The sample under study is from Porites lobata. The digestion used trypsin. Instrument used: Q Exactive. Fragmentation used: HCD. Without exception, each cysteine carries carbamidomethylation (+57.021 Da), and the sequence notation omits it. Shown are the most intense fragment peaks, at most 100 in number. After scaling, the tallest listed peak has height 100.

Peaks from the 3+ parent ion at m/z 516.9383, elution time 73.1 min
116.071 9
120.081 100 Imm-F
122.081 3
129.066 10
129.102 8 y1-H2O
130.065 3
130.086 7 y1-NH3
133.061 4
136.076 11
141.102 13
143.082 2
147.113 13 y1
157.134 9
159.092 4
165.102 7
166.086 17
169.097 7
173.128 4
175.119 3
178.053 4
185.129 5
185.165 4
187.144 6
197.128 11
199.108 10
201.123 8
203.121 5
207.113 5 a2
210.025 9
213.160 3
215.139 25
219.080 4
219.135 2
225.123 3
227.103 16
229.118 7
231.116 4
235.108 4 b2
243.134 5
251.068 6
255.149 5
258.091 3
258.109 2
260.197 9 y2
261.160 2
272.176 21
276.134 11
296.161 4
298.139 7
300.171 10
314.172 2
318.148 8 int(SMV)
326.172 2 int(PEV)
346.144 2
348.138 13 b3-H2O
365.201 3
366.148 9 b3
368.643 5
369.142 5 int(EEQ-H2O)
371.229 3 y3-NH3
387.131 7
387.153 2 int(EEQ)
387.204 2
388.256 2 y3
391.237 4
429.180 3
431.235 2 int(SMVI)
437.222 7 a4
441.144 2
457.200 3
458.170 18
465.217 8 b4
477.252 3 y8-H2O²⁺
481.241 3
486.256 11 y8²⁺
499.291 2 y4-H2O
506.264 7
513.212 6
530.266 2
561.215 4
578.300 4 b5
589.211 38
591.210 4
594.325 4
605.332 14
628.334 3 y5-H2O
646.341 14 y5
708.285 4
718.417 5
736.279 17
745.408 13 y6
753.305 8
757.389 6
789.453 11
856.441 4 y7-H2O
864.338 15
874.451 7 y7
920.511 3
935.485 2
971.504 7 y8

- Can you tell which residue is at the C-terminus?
  K, lysine.

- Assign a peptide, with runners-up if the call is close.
  FSMVIPEVEEQLK (near certain, 99%)
Likely interfering peptide: EIALVDMLK/2 at m/z 516.29, with b2 243.134, b3 314.172, y3 391.237, y4 506.264, y5 605.332, y6 718.417, y7 789.453